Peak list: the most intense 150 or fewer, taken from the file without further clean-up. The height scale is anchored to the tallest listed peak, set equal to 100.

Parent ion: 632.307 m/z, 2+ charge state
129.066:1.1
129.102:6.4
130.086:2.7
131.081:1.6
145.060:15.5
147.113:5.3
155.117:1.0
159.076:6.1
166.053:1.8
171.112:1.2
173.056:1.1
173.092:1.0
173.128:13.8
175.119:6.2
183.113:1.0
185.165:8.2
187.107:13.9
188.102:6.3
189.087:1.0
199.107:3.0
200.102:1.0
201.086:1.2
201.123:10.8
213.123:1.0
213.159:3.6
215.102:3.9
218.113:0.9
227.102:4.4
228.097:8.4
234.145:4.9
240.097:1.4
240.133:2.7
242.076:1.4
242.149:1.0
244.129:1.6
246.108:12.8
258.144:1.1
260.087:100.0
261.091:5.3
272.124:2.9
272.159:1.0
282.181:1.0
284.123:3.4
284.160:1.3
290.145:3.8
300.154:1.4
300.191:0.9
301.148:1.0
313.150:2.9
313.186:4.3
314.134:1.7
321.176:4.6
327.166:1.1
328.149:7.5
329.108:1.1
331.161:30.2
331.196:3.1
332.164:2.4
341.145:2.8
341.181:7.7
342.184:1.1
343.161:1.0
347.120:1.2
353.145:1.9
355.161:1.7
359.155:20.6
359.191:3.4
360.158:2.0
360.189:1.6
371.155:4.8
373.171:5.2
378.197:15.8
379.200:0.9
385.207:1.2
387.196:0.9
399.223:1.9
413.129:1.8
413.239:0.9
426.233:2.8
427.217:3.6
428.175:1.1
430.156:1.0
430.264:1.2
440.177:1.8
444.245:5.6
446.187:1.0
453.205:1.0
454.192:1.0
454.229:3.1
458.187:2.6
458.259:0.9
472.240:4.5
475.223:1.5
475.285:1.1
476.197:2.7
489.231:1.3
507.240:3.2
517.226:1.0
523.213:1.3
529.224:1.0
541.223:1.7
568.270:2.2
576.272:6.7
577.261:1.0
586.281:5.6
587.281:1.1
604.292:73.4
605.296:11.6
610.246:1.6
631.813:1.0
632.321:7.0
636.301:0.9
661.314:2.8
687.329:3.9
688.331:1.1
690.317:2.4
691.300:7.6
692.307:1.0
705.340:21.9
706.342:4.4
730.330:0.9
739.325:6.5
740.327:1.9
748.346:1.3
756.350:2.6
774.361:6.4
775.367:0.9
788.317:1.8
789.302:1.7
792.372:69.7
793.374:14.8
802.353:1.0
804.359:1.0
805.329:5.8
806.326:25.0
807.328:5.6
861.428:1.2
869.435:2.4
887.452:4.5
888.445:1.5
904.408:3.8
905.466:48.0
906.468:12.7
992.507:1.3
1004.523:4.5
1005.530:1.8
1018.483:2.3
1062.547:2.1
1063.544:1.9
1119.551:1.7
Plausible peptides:
  SGDVLSTPEGSSK: 99%
Calculated monoisotopic mass: 1262.5990 Da; Intensity explained: 65%; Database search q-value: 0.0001; Neutral mass: 1262.599 Da; Residues the ladder does not order: S1-G2
Marked peaks: y_1 = 147.113, y_2 = 234.145, y_3 = 321.176, y_4 = 378.197, y_5 = 507.240, y_6 = 604.292, y_7 = 705.340, y_8 = 792.372, y_10 = 1004.523, y_11 = 1119.551, b_2 = 145.060, b_3 = 260.087, b_4 = 359.155, b_5 = 472.240, y_1-H2O = 129.102, y_1-NH3 = 130.086, y_4-H2O = 360.189, y_5-H2O = 489.231, y_6-H2O = 586.281, y_7-H2O = 687.329, y_8-H2O = 774.361, y_9-H2O = 887.452, b_3-H2O = 242.076, b_4-H2O = 341.145, b_5-H2O = 454.229, a_4 = 331.161, a_5 = 444.245, internal TP-CO = 171.112, internal GD = 173.056, internal LS-CO = 173.128, internal LS-H2O = 183.113, internal VL-CO = 185.165, internal DV-CO = 187.107, internal ST = 189.087, internal TP = 199.107, internal LS = 201.123, internal VL = 213.159, internal DV = 215.102, internal PE = 227.102, internal GDV = 272.124, internal VLS-H2O = 282.181, internal PEG = 284.123, internal VLS = 300.191, internal TPE = 328.149, internal PEGS = 371.155, internal GDVL = 385.207, internal LSTP = 399.223, internal PEGSS = 458.187, b_3 13C = 261.091, a_4 13C = 332.164, b_4 13C = 360.158, y_4 13C = 379.200, y_6-H2O 13C = 587.281, y_6 13C = 605.296, y_7-H2O 13C = 688.331, y_7 13C = 706.342, y_8-H2O 13C = 775.367, y_8 13C = 793.374, y_10 13C = 1005.530

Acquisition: The sample is from Marchantia polymorpha. Digestion of the proteins employed trypsin. The measurements used Orbitrap Exploris 480 as the mass spectrometer and HCD for fragmentation.